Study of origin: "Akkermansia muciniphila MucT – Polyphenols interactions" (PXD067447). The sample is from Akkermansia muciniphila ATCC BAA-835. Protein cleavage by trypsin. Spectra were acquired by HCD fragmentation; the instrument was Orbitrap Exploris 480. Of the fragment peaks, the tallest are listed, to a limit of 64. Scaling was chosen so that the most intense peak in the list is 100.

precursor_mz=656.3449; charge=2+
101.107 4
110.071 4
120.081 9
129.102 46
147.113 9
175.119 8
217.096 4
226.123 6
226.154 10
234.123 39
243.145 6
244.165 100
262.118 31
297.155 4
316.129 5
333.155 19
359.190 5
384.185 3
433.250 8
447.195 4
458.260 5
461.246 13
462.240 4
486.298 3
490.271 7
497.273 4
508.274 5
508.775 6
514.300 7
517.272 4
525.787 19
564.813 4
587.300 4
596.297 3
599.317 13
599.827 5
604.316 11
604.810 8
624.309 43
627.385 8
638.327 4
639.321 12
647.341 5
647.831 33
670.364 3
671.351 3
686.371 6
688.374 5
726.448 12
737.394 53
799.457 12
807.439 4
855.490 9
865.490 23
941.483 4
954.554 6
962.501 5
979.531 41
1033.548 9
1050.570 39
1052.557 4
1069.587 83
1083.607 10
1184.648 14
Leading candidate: NFANKLYNATR
Probability correct: 99%
Matched intensity: 50%; Protein: Valine--tRNA ligase (valS, B2UMS7); Residues: 582-592; Neutral mass: 1310.675 Da
Annotation:
  175.119 y1
  461.246 y4
  624.309 y5
  737.394 y6
  865.490 y7
  433.250 y7^2
  979.531 y8
  490.271 y8^2
  1050.570 y9
  525.787 y9^2
  599.317 y10^2
  262.118 b2
  333.155 b3
  447.195 b4
  688.374 b6
  962.501 y8-NH3
  1033.548 y9-NH3
  517.272 y9-NH3^2
  316.129 b3-NH3
  670.364 b6-H2O
  671.351 b6-NH3
  234.123 a2
  647.341 prec-H2O^2
  647.831 prec-NH3^2
  243.145 NK internal
  101.107 imm(K)
  120.081 imm(F)
Likely interfering peptide: KTGNILVEVDPK [z=2] - y1 147.113, y2 244.165, y3 359.190, y4 458.260, b5 514.300, y5 587.300, b6 627.385, y6 686.371, b7 726.448, y7 799.457, b8 855.490, b10 1069.587, y10 1083.607, y11 1184.648